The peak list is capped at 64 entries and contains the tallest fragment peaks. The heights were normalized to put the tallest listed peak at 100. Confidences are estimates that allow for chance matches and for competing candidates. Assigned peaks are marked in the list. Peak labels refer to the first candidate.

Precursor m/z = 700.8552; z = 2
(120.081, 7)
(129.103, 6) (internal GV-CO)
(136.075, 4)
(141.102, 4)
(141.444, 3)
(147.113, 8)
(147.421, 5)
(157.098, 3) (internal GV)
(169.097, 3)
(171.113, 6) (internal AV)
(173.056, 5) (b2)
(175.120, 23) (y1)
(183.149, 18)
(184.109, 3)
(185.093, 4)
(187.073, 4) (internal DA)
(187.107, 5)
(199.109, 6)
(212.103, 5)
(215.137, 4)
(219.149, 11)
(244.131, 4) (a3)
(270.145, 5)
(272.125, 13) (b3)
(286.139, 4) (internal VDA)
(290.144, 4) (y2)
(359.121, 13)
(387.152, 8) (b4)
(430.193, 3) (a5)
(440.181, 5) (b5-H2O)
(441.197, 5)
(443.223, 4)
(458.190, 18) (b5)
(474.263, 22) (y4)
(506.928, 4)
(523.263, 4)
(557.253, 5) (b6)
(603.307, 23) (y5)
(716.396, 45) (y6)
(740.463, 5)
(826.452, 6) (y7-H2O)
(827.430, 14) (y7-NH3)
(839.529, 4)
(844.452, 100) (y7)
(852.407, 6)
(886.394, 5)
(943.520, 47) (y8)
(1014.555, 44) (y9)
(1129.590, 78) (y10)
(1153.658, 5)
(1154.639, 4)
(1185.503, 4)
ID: DGVDAVQLEALDR
Confidence in the match: confident
Molecular formula: C58H97N17O23
Matched intensity: 75%
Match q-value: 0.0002
Neutral mass: 1399.696 Da
Order not shown by the fragments: D1-G2, A10-L11

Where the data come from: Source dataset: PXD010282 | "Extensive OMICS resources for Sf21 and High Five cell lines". Species listed for the study: Spodoptera frugiperda and Trichoplusia ni. Sample details: strain: High Five; material: cells; extract: tryptic peptides, high pH reversed-phase prefractionated; method: MaxQuant Andromeda peak list, HCD FTMS. Protein cleavage by trypsin. Peaks come from MaxQuant's processed lists, in which most multiply charged fragments are given as 1+.